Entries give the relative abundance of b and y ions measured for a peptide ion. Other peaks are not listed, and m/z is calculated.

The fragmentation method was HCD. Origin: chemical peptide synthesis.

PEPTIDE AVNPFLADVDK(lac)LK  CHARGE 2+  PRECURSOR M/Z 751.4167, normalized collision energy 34
mz 147.113 intens 367 (y1)
mz 171.113 intens 533 (b2)
mz 260.197 intens 86 (y2)
mz 285.156 intens 218 (b3)
mz 382.208 intens 109 (b4)
mz 460.313 intens 219 (y3)
mz 575.340 intens 276 (y4)
mz 609.342 intens 268 (y10++)
mz 674.408 intens 306 (y5)
mz 789.435 intens 493 (y6)
mz 860.472 intens 1000 (y7)
mz 973.556 intens 695 (y8)
mz 1120.625 intens 325 (y9)
mz 1217.678 intens 786 (y10)

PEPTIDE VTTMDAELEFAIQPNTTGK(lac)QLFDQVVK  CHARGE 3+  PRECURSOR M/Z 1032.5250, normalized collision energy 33
mz 147.113 intens 740 (y1)
mz 173.128 intens 486 (y3++)
mz 201.123 intens 401 (b2)
mz 246.181 intens 563 (y2)
mz 302.171 intens 172 (b3)
mz 345.250 intens 265 (y3)
mz 433.212 intens 73 (b4)
mz 473.308 intens 396 (y4)
mz 548.238 intens 108 (b5)
mz 588.335 intens 578 (y5)
mz 617.346 intens 69 (y10++)
mz 619.276 intens 83 (b6)
mz 718.393 intens 72 (y12++)
mz 735.404 intens 629 (y6)
mz 748.318 intens 280 (b7)
mz 823.941 intens 554 (y14++)
mz 848.488 intens 669 (y7)
mz 861.402 intens 264 (b8)
mz 976.546 intens 459 (y8)
mz 990.445 intens 538 (b9)
mz 1137.513 intens 170 (b10)
mz 1176.662 intens 192 (y9)
mz 1208.550 intens 123 (b11)
mz 1233.684 intens 819 (y10)
mz 1334.731 intens 519 (y11)
mz 1435.779 intens 278 (y12)
mz 1549.822 intens 159 (y13)
mz 1646.875 intens 1000 (y14)

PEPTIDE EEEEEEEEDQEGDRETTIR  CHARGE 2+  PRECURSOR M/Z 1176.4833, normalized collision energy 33
mz 175.119 intens 775 (y1)
mz 259.092 intens 421 (b2)
mz 388.135 intens 252 (b3)
mz 389.251 intens 179 (y3)
mz 490.298 intens 275 (y4)
mz 517.178 intens 71 (b4)
mz 602.799 intens 1000 (y10++)
mz 619.341 intens 111 (y5)
mz 646.220 intens 109 (b5)
mz 660.313 intens 239 (y11++)
mz 724.834 intens 111 (y12++)
mz 775.442 intens 324 (y6)
mz 789.356 intens 239 (y13++)
mz 853.877 intens 203 (y14++)
mz 918.398 intens 340 (y15++)
mz 982.919 intens 185 (y16++)
mz 1047.441 intens 126 (y17++)

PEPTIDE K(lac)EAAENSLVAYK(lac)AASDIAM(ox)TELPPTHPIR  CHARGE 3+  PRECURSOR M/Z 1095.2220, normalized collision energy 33
mz 175.119 intens 219 (y1)
mz 288.203 intens 36 (y2)
mz 330.166 intens 346 (b2)
mz 385.256 intens 298 (y3)
mz 401.203 intens 406 (b3)
mz 409.238 intens 176 (y7++)
mz 472.240 intens 97 (b4)
mz 522.315 intens 99 (y4)
mz 601.283 intens 55 (b5)
mz 720.415 intens 77 (y6)
mz 802.358 intens 52 (b7)
mz 817.468 intens 1000 (y7)
mz 915.442 intens 51 (b8)
mz 918.470 intens 49 (y17++)
mz 930.552 intens 170 (y8)
mz 1059.595 intens 121 (y9)
mz 1085.547 intens 62 (b10)
mz 1160.642 intens 107 (y10)
mz 1378.715 intens 133 (y12)
mz 1477.750 intens 97 (y27++)
mz 1606.826 intens 51 (y14)
mz 1693.858 intens 65 (y15)
mz 1835.932 intens 87 (y17)

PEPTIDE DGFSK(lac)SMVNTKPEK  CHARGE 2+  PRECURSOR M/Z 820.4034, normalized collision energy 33
mz 147.113 intens 161 (y1)
mz 173.056 intens 55 (b2)
mz 276.155 intens 101 (y2)
mz 320.124 intens 271 (b3)
mz 373.208 intens 1000 (y3)
mz 407.156 intens 142 (b4)
mz 501.303 intens 189 (y4)
mz 602.351 intens 125 (y5)
mz 607.272 intens 55 (b5)
mz 617.329 intens 74 (y10++)
mz 660.845 intens 132 (y11++)
mz 694.304 intens 63 (b6)
mz 716.394 intens 348 (y6)
mz 734.379 intens 46 (y12++)
mz 762.890 intens 34 (y13++)
mz 815.462 intens 293 (y7)
mz 825.345 intens 30 (b7)
mz 924.413 intens 46 (b8)
mz 946.503 intens 261 (y8)
mz 1033.535 intens 906 (y9)
mz 1139.504 intens 11 (b10)
mz 1233.651 intens 217 (y10)
mz 1320.683 intens 285 (y11)
mz 1493.694 intens 13 (b13)

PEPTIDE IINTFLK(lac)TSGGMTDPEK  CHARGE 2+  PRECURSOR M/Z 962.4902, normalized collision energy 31
mz 147.113 intens 391 (y1)
mz 227.175 intens 469 (b2)
mz 276.155 intens 144 (y2)
mz 341.218 intens 275 (b3)
mz 373.208 intens 1000 (y3)
mz 442.266 intens 142 (b4)
mz 461.203 intens 40 (y9++)
mz 589.283 intens 199 (y5)
mz 589.334 intens 146 (b5)
mz 611.785 intens 45 (y11++)
mz 668.352 intens 70 (b12++)
mz 720.323 intens 102 (y6)
mz 776.390 intens 9 (b14++)
mz 777.345 intens 180 (y7)
mz 792.385 intens 51 (y14++)
mz 834.366 intens 336 (y8)
mz 889.438 intens 22 (b16++)
mz 902.535 intens 77 (b7)
mz 921.398 intens 342 (y9)
mz 1003.582 intens 37 (b8)
mz 1022.446 intens 661 (y10)
mz 1222.562 intens 397 (y11)
mz 1335.646 intens 265 (y12)
mz 1482.714 intens 64 (y13)
mz 1551.772 intens 47 (b14)
mz 1583.762 intens 119 (y14)

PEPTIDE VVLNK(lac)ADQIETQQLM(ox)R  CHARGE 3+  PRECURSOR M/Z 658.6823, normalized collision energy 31
mz 175.119 intens 1000 (y1)
mz 199.144 intens 968 (b2)
mz 312.228 intens 96 (b3)
mz 322.154 intens 351 (y2)
mz 346.181 intens 196 (y5++)
mz 349.216 intens 89 (b6++)
mz 406.729 intens 222 (b7++)
mz 426.271 intens 209 (b4)
mz 435.238 intens 251 (y3)
mz 461.227 intens 55 (y7++)
mz 470.759 intens 39 (b8++)
mz 563.297 intens 519 (y4)
mz 626.387 intens 235 (b5)
mz 642.346 intens 125 (b11++)
mz 691.356 intens 239 (y5)
mz 697.424 intens 224 (b6)
mz 706.375 intens 125 (b12++)
mz 792.403 intens 707 (y6)
mz 812.451 intens 177 (b7)
mz 831.909 intens 85 (y13++)
mz 921.446 intens 661 (y7)
mz 940.510 intens 244 (b8)
mz 1034.530 intens 75 (y8)
mz 1053.594 intens 37 (b9)
mz 1182.636 intens 31 (b10)
mz 1539.801 intens 16 (b13)